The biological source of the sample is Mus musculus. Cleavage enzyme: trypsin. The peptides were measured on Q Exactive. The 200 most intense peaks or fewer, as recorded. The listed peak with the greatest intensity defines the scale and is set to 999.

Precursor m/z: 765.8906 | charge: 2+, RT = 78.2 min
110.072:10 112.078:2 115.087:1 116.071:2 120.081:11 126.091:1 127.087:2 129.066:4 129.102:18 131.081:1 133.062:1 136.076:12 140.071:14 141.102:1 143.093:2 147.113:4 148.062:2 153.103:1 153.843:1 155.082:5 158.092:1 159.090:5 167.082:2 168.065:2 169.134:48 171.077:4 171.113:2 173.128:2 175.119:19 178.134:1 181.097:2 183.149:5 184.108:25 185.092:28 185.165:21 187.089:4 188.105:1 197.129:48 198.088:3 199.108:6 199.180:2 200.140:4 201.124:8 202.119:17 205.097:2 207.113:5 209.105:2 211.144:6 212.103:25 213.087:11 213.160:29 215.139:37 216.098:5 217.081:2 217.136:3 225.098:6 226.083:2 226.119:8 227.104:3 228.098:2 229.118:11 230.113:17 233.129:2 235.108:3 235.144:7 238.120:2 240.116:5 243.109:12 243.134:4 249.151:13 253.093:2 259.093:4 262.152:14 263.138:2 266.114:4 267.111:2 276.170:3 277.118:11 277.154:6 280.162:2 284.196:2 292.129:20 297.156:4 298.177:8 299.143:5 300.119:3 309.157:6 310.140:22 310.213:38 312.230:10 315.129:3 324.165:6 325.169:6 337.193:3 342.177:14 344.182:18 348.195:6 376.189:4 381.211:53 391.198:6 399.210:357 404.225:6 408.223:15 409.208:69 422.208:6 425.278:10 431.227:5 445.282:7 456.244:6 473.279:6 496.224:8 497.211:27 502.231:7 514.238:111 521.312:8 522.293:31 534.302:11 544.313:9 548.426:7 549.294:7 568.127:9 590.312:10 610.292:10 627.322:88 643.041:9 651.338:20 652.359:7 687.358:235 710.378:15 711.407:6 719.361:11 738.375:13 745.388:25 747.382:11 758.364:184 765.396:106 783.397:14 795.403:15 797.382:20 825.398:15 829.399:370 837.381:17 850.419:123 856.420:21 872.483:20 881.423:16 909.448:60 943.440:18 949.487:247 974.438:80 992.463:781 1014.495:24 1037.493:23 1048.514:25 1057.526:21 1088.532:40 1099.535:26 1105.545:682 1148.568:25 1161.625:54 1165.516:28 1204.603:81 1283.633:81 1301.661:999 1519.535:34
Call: QTPVLYAMLDHSR
Confidence: 0.99
Other contenders: n/a
Modifications: none
Elemental formula: C67H107N19O20S
Calculated mass: 1529.7660 Da
Explained intensity: 66%
From protein: Myelin protein P0 (Mpz, P27573)
Protein's organism: Mus musculus
Neutral mass: 1529.767 Da
Order not fixed by the main ion series: Q1-T2, P3-V4
Fragment matches: 110.072: Imm-H, 136.076: Imm-Y, 158.092: y1-17, 169.134: internal-PV-28, 171.113: internal-TP-28, 175.119: y1, 181.097: internal-TP-18, 185.165: internal-VL-28, 197.129: internal-PV, 199.108: internal-TP, 201.124: internal-LD-28, 202.119: a2, 207.113: internal-YA-28, 212.103: b2-18, 213.087: b2-17, 213.160: internal-VL, 225.098: internal-HS, 229.118: internal-LD, 230.113: b2, 235.108: internal-YA, 253.093: internal-DH, 262.152: y2, 277.154: internal-LY, 298.177: internal-TPV, 309.157: b3-18, 310.140: b3-17, 310.213: internal-PVL, 348.195: internal-LYA, 399.210: y3, 408.223: b4-18, 409.208: b4-17, 473.279: internal-PVLY, 496.224: y4-18, 497.211: y4-17, 514.238: y4, 521.312: b5-18, 522.293: b5-17, 544.313: internal-PVLYA, 610.292: y5-17, 627.322: y5, 651.338: y11^2+, 758.364: y6, 829.399: y7, 992.463: y8, 1105.545: y9, 1301.661: y11